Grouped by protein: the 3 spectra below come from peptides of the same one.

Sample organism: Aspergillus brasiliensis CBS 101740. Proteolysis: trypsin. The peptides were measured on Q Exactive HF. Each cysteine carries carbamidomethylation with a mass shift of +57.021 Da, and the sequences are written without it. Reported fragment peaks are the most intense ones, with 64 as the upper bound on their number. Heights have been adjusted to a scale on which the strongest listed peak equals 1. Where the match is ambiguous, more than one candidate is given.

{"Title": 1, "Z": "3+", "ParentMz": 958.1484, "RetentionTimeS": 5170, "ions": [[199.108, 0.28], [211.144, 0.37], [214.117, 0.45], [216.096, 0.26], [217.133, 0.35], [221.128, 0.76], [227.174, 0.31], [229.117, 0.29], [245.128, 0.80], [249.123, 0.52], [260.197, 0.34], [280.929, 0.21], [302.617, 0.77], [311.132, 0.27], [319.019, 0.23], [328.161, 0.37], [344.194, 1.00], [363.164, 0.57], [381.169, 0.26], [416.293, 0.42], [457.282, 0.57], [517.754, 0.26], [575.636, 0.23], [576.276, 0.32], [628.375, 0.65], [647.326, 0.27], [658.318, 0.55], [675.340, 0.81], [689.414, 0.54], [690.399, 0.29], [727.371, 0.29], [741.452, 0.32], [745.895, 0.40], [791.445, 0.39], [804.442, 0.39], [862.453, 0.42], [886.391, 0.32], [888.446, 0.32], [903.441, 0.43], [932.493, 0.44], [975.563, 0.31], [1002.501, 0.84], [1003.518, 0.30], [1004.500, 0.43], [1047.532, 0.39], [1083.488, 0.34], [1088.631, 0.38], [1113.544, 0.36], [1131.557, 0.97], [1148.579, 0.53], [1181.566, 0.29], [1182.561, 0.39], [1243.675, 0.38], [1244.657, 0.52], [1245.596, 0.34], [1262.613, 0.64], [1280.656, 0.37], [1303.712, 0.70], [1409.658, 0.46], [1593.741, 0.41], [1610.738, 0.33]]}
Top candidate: TFNVNVPFVLMNSFNTDQDTQSIIK
Match probability: 0.99
Competing matches: none found
Fragment matches:
ion	m/z
a2	221.13
b2	249.12
y2	260.20
internal NVN	328.16
internal VPF	344.19
b3	363.16
b5	576.28
b6-NH3	658.32
b6	675.34
y6	689.41
y7	804.44
y8	932.49
y9	1047.53
y10-NH3	1131.56
y10	1148.58
b11-H2O	1244.66
y11-NH3	1245.60
y11	1262.61
y12	1409.66
y14-NH3	1593.74
y14	1610.74

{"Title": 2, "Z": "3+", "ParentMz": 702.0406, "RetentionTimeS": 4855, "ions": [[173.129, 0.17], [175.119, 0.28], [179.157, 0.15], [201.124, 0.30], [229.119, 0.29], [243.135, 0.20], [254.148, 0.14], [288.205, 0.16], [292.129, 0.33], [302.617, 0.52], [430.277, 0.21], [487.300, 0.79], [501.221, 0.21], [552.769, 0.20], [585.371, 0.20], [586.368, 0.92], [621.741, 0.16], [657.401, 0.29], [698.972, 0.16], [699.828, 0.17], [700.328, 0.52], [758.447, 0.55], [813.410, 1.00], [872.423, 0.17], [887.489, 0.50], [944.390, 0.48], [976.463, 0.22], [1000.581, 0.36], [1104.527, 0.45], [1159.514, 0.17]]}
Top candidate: KGEADQAIYQLETAVGAAIR
Match probability: 0.99
Competing matches: none found
Fragment matches:
ion	m/z
y1	175.12
internal LE	243.14
y2	288.21
internal YQ	292.13
y4	430.28
y5	487.30
b10(2+)	552.77
y6	586.37
y7	657.40
b7	700.33
y8	758.45
b8	813.41
y9	887.49
b9	976.46
y10	1000.58
b10	1104.53

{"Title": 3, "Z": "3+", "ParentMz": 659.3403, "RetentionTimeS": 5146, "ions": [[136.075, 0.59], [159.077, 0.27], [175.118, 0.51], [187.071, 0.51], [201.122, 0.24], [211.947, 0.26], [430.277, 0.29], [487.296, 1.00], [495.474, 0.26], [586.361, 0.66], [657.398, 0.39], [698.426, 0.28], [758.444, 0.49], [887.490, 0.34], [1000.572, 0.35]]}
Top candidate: GEADQAIYQLETAVGAAIR
Match probability: 0.99
Competing matches: none found
Fragment matches:
ion	m/z
imm Y	136.08
a2	159.08
y1	175.12
b2	187.07
y4	430.28
y5	487.30
y6	586.36
y7	657.40
y8	758.44
y9	887.49
y10	1000.57

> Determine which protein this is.
UTP--glucose-1-phosphate uridylyltransferase (ASPBRDRAFT_59659, A0A1L9U4G0).

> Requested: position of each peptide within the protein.
TFNVNVPFVLMNSFNTDQDTQSIIK (167-191), KGEADQAIYQLETAVGAAIR (372-391), GEADQAIYQLETAVGAAIR (373-391).

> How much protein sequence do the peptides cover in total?
45 of 521 residues covered (9%).